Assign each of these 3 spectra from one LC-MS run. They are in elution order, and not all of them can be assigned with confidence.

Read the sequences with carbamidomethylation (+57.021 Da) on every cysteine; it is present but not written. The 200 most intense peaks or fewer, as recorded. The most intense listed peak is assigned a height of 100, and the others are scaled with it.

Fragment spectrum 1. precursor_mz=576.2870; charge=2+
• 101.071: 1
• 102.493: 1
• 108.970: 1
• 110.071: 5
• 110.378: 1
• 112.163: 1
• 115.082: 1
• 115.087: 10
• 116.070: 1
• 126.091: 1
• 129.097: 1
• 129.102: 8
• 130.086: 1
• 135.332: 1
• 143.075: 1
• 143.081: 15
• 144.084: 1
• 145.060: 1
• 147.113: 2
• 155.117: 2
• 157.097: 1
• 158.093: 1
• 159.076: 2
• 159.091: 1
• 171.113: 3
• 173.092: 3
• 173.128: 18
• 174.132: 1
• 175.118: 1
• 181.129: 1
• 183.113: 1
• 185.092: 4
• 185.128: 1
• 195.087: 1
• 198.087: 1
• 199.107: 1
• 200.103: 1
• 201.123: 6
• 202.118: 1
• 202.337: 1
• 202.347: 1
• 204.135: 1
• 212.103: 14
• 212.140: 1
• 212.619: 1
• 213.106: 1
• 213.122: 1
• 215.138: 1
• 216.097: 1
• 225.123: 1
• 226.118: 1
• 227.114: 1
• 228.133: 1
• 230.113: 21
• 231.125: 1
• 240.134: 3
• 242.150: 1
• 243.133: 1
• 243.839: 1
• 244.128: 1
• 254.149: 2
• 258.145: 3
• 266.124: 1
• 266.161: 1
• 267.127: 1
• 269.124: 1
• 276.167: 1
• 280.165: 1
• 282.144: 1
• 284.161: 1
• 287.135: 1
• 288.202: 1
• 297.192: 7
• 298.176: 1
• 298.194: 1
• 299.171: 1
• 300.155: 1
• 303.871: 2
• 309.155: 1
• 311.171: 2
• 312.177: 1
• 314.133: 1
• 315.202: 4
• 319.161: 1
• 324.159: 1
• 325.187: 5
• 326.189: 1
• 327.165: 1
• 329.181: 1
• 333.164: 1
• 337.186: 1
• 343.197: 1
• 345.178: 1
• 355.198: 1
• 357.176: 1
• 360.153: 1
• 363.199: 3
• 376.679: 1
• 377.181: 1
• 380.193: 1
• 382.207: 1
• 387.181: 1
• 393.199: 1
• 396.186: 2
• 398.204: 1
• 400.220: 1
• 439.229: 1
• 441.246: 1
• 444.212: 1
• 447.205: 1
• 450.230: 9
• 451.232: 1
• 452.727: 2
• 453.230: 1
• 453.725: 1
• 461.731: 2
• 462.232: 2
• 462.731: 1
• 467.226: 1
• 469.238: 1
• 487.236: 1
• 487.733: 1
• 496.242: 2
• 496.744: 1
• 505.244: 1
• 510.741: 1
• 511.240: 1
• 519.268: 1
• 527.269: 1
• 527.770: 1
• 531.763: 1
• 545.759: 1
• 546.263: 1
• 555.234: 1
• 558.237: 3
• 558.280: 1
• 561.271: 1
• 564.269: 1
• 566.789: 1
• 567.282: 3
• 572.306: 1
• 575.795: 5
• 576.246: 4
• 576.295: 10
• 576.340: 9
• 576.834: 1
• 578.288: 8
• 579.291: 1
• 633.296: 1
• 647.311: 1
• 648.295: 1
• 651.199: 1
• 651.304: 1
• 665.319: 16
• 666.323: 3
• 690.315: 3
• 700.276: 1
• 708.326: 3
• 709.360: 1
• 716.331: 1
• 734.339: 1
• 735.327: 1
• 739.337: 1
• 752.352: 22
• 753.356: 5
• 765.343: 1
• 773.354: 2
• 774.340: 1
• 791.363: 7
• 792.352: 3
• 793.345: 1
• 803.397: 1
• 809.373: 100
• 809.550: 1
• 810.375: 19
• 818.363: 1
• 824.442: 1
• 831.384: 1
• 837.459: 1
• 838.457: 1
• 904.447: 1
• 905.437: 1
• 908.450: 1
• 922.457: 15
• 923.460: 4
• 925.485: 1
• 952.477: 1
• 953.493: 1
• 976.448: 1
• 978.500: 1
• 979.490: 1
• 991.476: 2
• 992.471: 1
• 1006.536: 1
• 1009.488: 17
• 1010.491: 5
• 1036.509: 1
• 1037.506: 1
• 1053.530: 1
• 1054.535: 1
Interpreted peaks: 101.071 (immonium Q); 115.087 (a2); 143.081 (b2); 144.084 (b2 iso1); 145.060 (int. GS); 159.076 (int. AS); 171.113 (int. LG); 173.128 (int. SL-CO); 174.132 (int. SL-CO iso1); 183.113 (int. SL-H2O); 198.087 (int. SQ-H2O); 201.123 (int. SL); 202.118 (a3); 212.103 (b3-H2O); 213.106 (b3-H2O iso1); 216.097 (int. SQ); 230.113 (b3); 240.134 (int. SLG-H2O); 258.145 (int. SLG); 276.167 (y2); 315.202 (a4); 324.159 (y6-H2O²⁺); 325.187 (b4-H2O); 326.189 (b4-H2O iso1); 329.181 (int. ASLG); 333.164 (y6²⁺); 343.197 (b4); 345.178 (int. SLGS); 360.153 (int. GSSQ); 363.199 (y3); 376.679 (y7²⁺); 382.207 (b5-H2O); 396.186 (y8-H2O²⁺); 400.220 (b5); 450.230 (y4); 451.232 (y4 iso1); 452.727 (y9-H2O²⁺); 453.230 (y9-H2O²⁺ iso1); 461.731 (y9²⁺); 462.232 (y9²⁺ iso1); 462.731 (y9²⁺ iso2); 469.238 (b6-H2O); 496.242 (y10-H2O²⁺); 496.744 (y10-H2O²⁺ iso1); 505.244 (y10²⁺); 531.763 (y11-H2O²⁺); 567.282 (precursor-H2O²⁺); 578.288 (y5); 579.291 (y5 iso1); 647.311 (y6-H2O); 648.295 (y6-NH3); 665.319 (y6); 666.323 (y6 iso1); 734.339 (y7-H2O); 735.327 (y7-NH3); 752.352 (y7); 753.356 (y7 iso1); 791.363 (y8-H2O); 792.352 (y8-NH3); 809.373 (y8); 810.375 (y8 iso1); 904.447 (y9-H2O); 905.437 (y9-NH3); 922.457 (y9); 923.460 (y9 iso1); 991.476 (y10-H2O); 992.471 (y10-H2O iso1); 1009.488 (y10); 1010.491 (y10 iso1)
Peptide call: AASLGSSQSSRT 0.99
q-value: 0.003

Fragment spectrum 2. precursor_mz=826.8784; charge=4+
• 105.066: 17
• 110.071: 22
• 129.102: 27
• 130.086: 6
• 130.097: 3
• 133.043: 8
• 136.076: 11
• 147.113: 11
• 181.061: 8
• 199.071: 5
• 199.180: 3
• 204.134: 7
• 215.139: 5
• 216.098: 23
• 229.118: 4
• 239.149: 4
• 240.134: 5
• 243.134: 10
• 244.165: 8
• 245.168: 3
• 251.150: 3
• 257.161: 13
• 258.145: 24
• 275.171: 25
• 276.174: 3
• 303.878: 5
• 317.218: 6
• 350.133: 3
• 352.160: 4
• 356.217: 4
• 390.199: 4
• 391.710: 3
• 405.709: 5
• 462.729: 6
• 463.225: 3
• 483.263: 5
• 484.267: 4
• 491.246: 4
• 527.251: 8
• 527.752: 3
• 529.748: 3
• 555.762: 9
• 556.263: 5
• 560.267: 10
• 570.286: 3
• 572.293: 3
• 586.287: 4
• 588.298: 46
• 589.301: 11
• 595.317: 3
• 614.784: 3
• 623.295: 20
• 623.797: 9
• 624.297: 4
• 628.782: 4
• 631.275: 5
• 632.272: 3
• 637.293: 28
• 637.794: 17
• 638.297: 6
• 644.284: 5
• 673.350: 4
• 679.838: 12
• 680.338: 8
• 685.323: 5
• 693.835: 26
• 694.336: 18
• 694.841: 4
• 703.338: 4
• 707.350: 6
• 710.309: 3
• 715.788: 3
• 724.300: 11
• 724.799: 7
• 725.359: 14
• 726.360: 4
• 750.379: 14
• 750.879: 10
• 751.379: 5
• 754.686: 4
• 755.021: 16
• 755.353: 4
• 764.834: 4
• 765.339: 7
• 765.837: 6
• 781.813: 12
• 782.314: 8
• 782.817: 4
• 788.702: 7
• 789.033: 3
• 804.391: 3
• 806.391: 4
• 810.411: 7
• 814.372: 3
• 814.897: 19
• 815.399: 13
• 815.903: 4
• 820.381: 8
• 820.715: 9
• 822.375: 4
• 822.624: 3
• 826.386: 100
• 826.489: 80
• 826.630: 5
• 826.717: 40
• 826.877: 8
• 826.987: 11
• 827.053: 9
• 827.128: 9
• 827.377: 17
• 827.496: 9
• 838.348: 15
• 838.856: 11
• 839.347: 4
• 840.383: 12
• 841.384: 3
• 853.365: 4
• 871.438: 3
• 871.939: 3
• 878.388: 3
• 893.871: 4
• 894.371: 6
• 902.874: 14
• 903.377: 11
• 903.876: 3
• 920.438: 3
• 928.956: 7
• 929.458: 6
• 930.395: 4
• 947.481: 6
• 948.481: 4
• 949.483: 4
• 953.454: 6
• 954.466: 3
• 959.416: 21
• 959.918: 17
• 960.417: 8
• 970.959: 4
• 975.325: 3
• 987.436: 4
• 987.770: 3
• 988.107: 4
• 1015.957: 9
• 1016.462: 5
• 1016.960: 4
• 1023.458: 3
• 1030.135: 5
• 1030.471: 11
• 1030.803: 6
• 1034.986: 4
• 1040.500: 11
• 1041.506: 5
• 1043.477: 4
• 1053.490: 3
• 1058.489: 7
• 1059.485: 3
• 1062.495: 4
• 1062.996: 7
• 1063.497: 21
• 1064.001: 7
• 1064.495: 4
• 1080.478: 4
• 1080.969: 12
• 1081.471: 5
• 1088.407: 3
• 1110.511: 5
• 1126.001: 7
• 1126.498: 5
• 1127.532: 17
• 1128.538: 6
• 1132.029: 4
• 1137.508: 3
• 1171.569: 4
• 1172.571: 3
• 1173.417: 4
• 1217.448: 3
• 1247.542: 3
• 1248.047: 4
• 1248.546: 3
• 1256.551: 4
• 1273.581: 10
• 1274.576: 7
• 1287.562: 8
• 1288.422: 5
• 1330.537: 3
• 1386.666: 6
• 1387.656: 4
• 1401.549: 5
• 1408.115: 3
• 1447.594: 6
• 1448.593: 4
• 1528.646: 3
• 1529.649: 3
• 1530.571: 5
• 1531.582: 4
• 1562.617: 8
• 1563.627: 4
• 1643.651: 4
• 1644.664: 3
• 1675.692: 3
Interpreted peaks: 110.071 (immonium H); 129.102 (y1-H2O); 130.086 (y1-NH3); 133.043 (immonium C(cam)); 136.076 (immonium Y); 147.113 (y1); 199.071 (b2-NH3); 215.139 (int. LE-CO); 216.098 (b2); 229.118 (int. DL); 243.134 (int. LE); 251.150 (int. LH); 257.161 (y2-H2O); 258.145 (y2-NH3); 275.171 (y2); 276.174 (y2 iso1); 350.133 (int. EGY); 356.217 (int. ILE); 390.199 (y3); 405.709 (b7²⁺); 462.729 (b8²⁺); 491.246 (y4); 527.251 (b9²⁺); 527.752 (b9²⁺ iso1); 555.762 (b10²⁺); 556.263 (b10²⁺ iso1); 560.267 (b5); 570.286 (y5-H2O); 588.298 (y5); 589.301 (y5 iso1); 628.782 (b11-NH3²⁺); 637.293 (b11²⁺); 637.794 (b11²⁺ iso1); 638.297 (b11²⁺ iso2); 644.284 (y11²⁺); 673.350 (b6); 685.323 (b12-NH3²⁺); 693.835 (b12²⁺); 694.336 (b12²⁺ iso1); 694.841 (b12²⁺ iso2); 707.350 (y6-H2O); 715.788 (y12-NH3²⁺); 724.300 (y12²⁺); 724.799 (y12²⁺ iso1); 725.359 (y6); 726.360 (y6 iso1); 750.379 (b13²⁺); 750.879 (b13²⁺ iso1); 751.379 (b13²⁺ iso2); 781.813 (y13²⁺); 782.314 (y13²⁺ iso1); 782.817 (y13²⁺ iso2); 806.391 (b14-NH3²⁺); 810.411 (b7); 814.897 (b14²⁺); 815.399 (b14²⁺ iso1); 815.903 (b14²⁺ iso2); 822.375 (precursor-NH3⁴⁺); 822.624 (precursor-NH3⁴⁺ iso1); 826.630 (precursor⁴⁺); 826.877 (precursor⁴⁺ iso1); 827.128 (precursor⁴⁺ iso2); 827.377 (precursor⁴⁺ iso3); 838.348 (y14²⁺); 838.856 (y14²⁺ iso1); 840.383 (y7); 841.384 (y7 iso1); 871.438 (b15²⁺); 871.939 (b15²⁺ iso1); 893.871 (y15-H2O²⁺); 894.371 (y15-NH3²⁺); 902.874 (y15²⁺); 903.377 (y15²⁺ iso1); 903.876 (y15²⁺ iso2); 920.438 (b16-NH3²⁺); 928.956 (b16²⁺); 929.458 (b16²⁺ iso1); 959.416 (y16²⁺); 959.918 (y16²⁺ iso1); 960.417 (y16²⁺ iso2); 987.436 (y25³⁺); 987.770 (y25³⁺ iso1); 988.107 (y25³⁺ iso2); 1015.957 (y17²⁺); 1016.462 (y17²⁺ iso1); 1016.960 (y17²⁺ iso2); 1030.135 (y26³⁺); 1030.471 (y26³⁺ iso1); 1030.803 (y26³⁺ iso2); 1040.500 (y9); 1041.506 (y9 iso1); 1053.490 (b9); 1080.478 (b18-NH3²⁺); 1110.511 (b10); 1126.001 (y19²⁺); 1126.498 (y19²⁺ iso1); 1127.532 (y10); 1128.538 (y10 iso1); 1247.542 (y21²⁺); 1248.047 (y21²⁺ iso1); 1248.546 (y21²⁺ iso2); 1256.551 (b11-NH3); 1273.581 (b11); 1274.576 (b11 iso1); 1287.562 (y11); 1386.666 (b12); 1447.594 (y12); 1448.593 (y12 iso1); 1562.617 (y13); 1563.627 (y13 iso1); 1675.692 (y14)
Peptide call: SQKTDLHNEGYILELDCCSSLDHPTDQK with an M+1 precursor 0.99
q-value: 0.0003

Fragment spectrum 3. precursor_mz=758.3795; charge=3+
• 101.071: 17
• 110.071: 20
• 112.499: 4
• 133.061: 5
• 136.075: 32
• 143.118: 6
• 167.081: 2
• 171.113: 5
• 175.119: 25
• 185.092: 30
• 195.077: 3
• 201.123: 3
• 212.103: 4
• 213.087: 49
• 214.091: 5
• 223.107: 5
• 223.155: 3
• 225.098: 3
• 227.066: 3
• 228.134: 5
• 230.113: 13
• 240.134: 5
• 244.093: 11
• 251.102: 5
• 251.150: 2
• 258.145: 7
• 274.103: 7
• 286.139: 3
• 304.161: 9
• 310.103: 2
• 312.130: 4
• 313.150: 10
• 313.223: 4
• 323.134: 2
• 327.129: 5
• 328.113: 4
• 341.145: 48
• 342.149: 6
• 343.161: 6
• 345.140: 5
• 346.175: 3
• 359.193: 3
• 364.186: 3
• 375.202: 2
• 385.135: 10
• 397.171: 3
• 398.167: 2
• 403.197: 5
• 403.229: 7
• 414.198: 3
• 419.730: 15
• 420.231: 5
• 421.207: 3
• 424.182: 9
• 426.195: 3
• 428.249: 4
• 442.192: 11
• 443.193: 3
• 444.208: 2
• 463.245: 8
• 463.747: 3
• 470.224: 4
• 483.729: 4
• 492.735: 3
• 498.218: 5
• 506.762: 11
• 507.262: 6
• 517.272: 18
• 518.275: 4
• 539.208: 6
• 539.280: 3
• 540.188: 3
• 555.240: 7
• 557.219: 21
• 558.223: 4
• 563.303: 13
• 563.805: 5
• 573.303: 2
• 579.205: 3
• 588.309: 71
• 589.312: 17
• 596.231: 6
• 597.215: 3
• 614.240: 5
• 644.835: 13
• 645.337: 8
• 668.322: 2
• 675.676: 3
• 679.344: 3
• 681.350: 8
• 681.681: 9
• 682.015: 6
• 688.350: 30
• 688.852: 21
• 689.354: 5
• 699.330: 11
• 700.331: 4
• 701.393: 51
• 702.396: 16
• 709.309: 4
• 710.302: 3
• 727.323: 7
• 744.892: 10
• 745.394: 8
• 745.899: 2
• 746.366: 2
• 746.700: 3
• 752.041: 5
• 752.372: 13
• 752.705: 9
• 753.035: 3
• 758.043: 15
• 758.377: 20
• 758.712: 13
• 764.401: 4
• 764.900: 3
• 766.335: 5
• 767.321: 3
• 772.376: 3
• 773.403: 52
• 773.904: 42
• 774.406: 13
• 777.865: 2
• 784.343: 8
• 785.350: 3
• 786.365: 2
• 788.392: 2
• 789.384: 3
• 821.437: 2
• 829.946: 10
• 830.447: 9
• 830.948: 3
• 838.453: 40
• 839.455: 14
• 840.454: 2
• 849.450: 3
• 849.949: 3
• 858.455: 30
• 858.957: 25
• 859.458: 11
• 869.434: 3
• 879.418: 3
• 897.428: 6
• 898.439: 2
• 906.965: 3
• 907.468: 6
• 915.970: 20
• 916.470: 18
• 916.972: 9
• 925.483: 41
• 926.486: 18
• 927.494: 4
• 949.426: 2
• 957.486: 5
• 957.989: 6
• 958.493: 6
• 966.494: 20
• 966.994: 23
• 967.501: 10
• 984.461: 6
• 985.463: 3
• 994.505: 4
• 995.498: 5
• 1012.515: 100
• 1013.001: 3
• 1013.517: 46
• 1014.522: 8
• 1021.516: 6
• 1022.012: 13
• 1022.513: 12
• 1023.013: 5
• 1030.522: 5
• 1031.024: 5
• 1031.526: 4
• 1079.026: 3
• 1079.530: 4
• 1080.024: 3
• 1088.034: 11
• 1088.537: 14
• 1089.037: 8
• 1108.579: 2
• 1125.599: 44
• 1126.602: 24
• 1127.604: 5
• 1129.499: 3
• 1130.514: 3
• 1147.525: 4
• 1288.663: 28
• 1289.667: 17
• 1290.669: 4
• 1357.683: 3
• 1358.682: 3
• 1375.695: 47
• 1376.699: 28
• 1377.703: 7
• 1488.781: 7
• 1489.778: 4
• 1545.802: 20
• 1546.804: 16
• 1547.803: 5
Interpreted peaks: none made
Peptide call: none found

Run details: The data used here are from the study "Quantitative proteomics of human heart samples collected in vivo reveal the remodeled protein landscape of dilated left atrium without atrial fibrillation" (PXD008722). The sample originates from Homo sapiens. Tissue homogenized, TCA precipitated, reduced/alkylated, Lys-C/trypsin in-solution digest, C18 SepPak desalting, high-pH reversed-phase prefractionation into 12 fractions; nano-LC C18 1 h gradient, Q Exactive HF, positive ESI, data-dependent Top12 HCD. Recorded for this sample: material: right atrium biopsy; clinical group: mitral valve regurgitation; fraction: 1. For digestion, trypsin was used. Peptides were fragmented with HCD.